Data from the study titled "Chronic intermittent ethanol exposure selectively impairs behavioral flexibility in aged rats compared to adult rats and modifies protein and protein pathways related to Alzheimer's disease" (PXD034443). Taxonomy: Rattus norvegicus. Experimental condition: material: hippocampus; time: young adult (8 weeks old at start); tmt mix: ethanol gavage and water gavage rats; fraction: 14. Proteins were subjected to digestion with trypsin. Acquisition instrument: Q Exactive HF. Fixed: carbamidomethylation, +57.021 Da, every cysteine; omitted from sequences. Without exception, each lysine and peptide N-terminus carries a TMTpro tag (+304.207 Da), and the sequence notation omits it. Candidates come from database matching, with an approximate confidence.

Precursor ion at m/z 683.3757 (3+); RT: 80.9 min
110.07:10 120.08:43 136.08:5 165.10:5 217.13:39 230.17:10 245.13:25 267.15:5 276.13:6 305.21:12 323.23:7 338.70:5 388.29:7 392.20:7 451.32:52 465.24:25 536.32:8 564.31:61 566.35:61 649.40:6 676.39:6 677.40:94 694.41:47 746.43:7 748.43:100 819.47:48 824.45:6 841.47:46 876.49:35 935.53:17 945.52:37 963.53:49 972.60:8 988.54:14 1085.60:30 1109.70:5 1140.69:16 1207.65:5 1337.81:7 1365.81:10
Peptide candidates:
- CVLAAGSPFFQDK (confidence 99%)
Monoisotopic mass: 2047.1058 Da
Precursor mass error: -0.2 ppm
Matched intensity: 89%
Backbone bonds with an ion: 12 of 12
Neutral mass: 2047.105 Da
Residues the ladder does not order: none
Peak annotations: {"451.32": "y(1)", "566.35": "y(2)", "694.41": "y(3)", "841.47": "y(4)", "988.54": "y(5)", "1085.60": "y(6)", "465.24": "b(1)", "564.31": "b(2)", "677.40": "b(3)", "748.43": "b(4)", "819.47": "b(5)", "876.49": "b(6)", "963.53": "b(7)", "1207.65": "b(9)", "676.39": "y(3)-H2O", "338.70": "y(3)-H2O++", "824.45": "y(4)-NH3", "945.52": "b(7)-H2O", "536.32": "a(2)", "649.40": "a(3)", "935.53": "a(7)", "217.13": "internal-PF-CO", "245.13": "internal-PF", "276.13": "internal-FQ", "392.20": "internal-PFF", "120.08": "imm. F", "305.21": "intact tag"}